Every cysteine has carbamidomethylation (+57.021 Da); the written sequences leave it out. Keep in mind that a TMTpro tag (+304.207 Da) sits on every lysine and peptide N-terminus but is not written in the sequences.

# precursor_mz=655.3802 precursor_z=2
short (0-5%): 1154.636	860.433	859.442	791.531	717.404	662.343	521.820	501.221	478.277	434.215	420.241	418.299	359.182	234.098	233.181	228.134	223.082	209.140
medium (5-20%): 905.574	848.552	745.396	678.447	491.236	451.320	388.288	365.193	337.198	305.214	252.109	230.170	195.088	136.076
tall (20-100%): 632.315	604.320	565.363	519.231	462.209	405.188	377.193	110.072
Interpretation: LFIIPCSR
ID confidence: fairly confident
Modified residues: only the fixed ones
Theoretical neutral mass: 1308.7549 Da
Precursor error: -6.9 ppm
Matched intensity: 28%
Precursor neutral mass: 1308.746 Da
Annotation: 305.214 = cleaved tag; 418.299 = b1; 501.221 = y4-H2O; 519.231 = y4; 565.363 = b2; 632.315 = y5; 678.447 = b3; 745.396 = y6; 791.531 = b4

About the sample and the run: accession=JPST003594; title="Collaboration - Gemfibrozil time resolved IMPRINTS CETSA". Sample organism: Homo sapiens. Sample conditions: strain: PC3; fraction: 8. Enzyme: trypsin. Spectra were recorded on Q Exactive using HCD fragmentation.